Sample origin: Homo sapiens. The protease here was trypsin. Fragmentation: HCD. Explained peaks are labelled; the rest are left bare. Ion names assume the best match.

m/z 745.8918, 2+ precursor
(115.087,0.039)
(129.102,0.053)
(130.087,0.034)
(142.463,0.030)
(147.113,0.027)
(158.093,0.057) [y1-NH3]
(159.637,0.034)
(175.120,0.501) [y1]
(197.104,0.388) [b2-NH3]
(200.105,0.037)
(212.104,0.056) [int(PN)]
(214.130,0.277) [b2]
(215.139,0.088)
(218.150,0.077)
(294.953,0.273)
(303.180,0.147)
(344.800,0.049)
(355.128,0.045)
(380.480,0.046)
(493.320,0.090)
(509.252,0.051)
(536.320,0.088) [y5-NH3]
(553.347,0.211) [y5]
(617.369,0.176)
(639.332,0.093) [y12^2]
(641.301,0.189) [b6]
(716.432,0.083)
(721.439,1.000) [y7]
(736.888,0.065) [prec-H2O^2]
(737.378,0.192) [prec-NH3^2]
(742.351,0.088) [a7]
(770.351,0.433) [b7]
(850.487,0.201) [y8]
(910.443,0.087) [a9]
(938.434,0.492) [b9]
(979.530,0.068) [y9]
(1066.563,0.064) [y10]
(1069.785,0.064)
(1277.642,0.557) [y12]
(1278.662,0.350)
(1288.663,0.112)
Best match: GRPNSEEPAPPALR [0.99]
Formula: C63H103N21O21
Explained intensity: 73%
From protein: Inhibitory synaptic factor 2A (INSYN2A, Q6ZSG2)
Species: Homo sapiens
Precursor neutral mass: 1489.769 Da